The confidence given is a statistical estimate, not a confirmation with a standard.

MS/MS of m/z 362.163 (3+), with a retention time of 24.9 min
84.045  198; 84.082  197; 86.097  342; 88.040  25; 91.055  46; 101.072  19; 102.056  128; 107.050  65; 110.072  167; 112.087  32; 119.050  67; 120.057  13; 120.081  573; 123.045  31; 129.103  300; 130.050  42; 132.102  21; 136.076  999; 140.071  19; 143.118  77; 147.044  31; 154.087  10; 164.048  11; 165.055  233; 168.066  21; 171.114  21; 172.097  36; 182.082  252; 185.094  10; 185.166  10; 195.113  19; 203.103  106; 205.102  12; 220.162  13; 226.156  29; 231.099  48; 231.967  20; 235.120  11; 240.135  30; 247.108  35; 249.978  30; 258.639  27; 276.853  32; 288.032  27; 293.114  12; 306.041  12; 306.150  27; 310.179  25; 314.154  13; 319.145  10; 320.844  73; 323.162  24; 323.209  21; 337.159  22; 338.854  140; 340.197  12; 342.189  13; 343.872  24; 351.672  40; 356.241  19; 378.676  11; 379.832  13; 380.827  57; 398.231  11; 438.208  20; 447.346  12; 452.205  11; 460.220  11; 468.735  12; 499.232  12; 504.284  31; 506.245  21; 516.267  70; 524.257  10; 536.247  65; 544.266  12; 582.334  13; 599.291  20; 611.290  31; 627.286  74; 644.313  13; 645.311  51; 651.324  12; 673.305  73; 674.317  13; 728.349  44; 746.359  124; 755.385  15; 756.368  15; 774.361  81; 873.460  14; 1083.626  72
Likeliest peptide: TEHRSYEY
Match confidence: very strong
Not ruled out: n/a
PTMs: none
Chemical formula: C47H65N13O17
Calculated mass: 1083.4621 Da
Explained intensity: 39%
Precursor neutral mass: 1083.467 Da
Residues whose order the peaks leave open: T1-E2, H3-R4
Fragment assignments:
84.045 → Imm-E-H2O
102.056 → Imm-E
110.072 → Imm-H
112.087 → Imm-R-NH3
136.076 → Imm-Y
182.082 → y1
203.103 → a2
231.099 → b2
293.114 → y2-H2O
306.150 → b5++
378.676 → b6-H2O++
452.205 → b7++
506.245 → b4-H2O
524.257 → b4
536.247 → internal RSYE
544.266 → internal HRSY
611.290 → b5
746.359 → a6
774.361 → b6

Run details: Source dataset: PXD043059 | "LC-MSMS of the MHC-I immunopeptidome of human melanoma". The sample is from Homo sapiens. Recorded for this sample: extract: MHC class I immunoprecipitated peptides. Undigested sample; no protease applied. Tandem mass spectra were obtained on orbitrap.